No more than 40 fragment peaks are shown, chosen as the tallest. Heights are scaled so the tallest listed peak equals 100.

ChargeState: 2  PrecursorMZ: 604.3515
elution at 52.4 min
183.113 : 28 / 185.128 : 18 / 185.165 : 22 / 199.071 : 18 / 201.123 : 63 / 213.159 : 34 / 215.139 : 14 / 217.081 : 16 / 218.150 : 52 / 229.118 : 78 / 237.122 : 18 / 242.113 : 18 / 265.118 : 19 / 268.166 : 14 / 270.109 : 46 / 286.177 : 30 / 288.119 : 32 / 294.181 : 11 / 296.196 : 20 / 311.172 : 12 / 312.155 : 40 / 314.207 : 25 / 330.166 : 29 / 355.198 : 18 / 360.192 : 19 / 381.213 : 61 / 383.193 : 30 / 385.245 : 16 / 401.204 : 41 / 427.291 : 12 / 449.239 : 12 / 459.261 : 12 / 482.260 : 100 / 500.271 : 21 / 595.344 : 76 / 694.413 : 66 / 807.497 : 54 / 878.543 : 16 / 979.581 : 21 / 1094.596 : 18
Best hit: IDTALVITYAK (0.99)
Modified residues: none
Monoisotopic mass: 1206.6860 Da
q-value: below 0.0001
Source protein: Clathrin heavy chain (LMXM_36_1630, E9AST4)
Taxon: Leishmania mexicana
Marked peaks:
  218.150 y2
  381.213 y3
  482.260 y4
  595.344 y5
  694.413 y6
  807.497 y7
  979.581 y9
  229.118 b2
  330.166 b3
  401.204 b4
  312.155 b3-H2O
  383.193 b4-H2O
  201.123 a2
  185.128 int(AL)
  185.165 int(LV-CO)
  199.071 int(DT-H2O)
  213.159 int(LV)
  215.139 int(IT)
  217.081 int(DT)
  237.122 int(TY-CO)
  265.118 int(TY)
  268.166 int(TAL-H2O)
  270.109 int(DTA-H2O)
  286.177 int(TAL)
  288.119 int(DTA)
  296.196 int(VIT-H2O)
  314.207 int(VIT)
  385.245 int(TALV)
  427.291 int(LVIT)
  449.239 int(ITYA)

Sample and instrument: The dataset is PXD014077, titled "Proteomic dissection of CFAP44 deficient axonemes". Taxonomy: Leishmania mexicana MHOM/GT/2001/U1103. Conditions of this sample: strain: MHOM/GT/2001/U1103 Cas9 T7; material: flagellar skeletons (axonemes) of promastigotes; genotype: parental (Cas9 T7); extract: detergent- and salt-insoluble flagellar skeleton fraction. Protein cleavage by trypsin. Measured on Q Exactive (HCD).